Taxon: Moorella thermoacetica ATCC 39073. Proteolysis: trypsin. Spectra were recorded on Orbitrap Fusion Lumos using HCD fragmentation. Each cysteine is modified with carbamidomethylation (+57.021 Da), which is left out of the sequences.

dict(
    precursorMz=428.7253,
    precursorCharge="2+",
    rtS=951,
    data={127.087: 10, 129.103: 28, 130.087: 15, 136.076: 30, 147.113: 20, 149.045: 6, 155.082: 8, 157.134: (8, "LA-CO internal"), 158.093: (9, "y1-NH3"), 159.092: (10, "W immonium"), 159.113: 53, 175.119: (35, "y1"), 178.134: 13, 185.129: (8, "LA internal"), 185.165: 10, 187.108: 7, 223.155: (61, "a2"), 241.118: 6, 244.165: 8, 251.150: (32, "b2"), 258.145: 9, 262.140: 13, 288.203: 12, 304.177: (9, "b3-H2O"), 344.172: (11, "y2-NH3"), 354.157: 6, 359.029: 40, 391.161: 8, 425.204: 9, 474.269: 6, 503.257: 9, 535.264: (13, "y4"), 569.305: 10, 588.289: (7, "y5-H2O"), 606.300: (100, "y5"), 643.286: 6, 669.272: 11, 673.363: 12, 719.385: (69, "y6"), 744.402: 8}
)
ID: HLASSWR
Reliability: 99%
Modified residues: none
Calculated monoisotopic mass: 855.4351 Da
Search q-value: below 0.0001